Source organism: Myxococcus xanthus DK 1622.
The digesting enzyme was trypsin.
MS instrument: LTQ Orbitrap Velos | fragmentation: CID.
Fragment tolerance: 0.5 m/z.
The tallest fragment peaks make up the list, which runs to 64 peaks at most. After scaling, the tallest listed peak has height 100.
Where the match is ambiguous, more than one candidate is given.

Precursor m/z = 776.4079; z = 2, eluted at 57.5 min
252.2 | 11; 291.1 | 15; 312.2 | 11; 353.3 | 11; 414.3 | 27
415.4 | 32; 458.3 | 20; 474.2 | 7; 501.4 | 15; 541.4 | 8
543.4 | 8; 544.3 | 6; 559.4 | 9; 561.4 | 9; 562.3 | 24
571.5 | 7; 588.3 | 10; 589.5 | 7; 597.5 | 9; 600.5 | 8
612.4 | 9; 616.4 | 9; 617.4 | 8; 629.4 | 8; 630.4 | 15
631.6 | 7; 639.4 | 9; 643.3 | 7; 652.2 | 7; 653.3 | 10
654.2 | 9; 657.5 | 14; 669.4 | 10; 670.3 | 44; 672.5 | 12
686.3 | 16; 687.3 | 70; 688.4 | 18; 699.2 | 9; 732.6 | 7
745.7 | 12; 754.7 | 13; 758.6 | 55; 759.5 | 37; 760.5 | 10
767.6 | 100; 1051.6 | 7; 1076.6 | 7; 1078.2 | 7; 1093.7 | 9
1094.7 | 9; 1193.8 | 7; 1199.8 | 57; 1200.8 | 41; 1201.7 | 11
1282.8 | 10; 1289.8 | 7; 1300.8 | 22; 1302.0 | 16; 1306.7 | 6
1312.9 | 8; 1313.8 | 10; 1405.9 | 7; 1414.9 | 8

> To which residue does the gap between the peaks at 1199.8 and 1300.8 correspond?
Gap of 101.0 observed, consistent with residue mass 101.0 for threonine (T).

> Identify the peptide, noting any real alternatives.
HNTPC(+57.02)GVAVDAALVK (very likely, 90%)

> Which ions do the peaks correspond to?
252.2: b2; 353.3: b3; 501.4: y5; 597.5: b12(2+); 600.5: y12(2+); 616.4: y6; 639.4: a6; 767.6: precursor-H2O(2+); 1051.6: b10; 1193.8: b12; 1199.8: y12; 1200.8: y12 M+1; 1282.8: y13-H2O; 1289.8: b13-NH3; 1300.8: y13; 1302.0: y13 M+1; 1306.7: b13; 1405.9: b14; 1414.9: y14